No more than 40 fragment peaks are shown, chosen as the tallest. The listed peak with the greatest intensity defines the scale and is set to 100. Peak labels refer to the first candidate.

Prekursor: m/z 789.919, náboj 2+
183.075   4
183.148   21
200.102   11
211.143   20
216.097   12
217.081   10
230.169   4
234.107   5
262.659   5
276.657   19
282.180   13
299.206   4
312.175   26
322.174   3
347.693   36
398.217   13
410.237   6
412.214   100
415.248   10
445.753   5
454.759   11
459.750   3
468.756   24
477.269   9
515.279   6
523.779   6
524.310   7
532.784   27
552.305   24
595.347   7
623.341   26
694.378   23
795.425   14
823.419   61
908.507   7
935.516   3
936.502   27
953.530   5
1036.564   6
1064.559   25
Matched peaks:
234.107  y2+
515.279  y5+
415.248  b2+
552.305  b3+
623.341  b4+
694.378  b5+
823.419  b6+
412.214  b6++
936.502  b7+
468.756  b7++
1064.559  b8+
532.784  b8++
216.097  y2-H2O+
217.081  y2-NH3+
398.217  b2-NH3+
459.750  b7-H2O++
523.779  b8-H2O++
524.310  a3+
595.347  a4+
795.425  a6+
908.507  a7+
1036.564  a8+
183.148  internal-PL-CO
200.102  internal-AQ
211.143  internal-PL
282.180  internal-PLA
410.237  internal-QPLA
230.169  cleaved tag
Best hit: [TMT6plex]-GQHAAEIQPLAQS
Posterior probability: 99%
PTMs: a TMT 6/10/11-plex tag on the N-terminus
Intensity explained: 80%
Bonds covered: 8 of 12
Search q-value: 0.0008
Precursor neutral mass: 1577.823 Da
Specificity: one end was not made by the enzyme
Order not fixed by the main ion series: G1-Q2, P9-A11, Q12-S13

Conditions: Proteolytic enzyme: trypsin. Peptides were fragmented with HCD.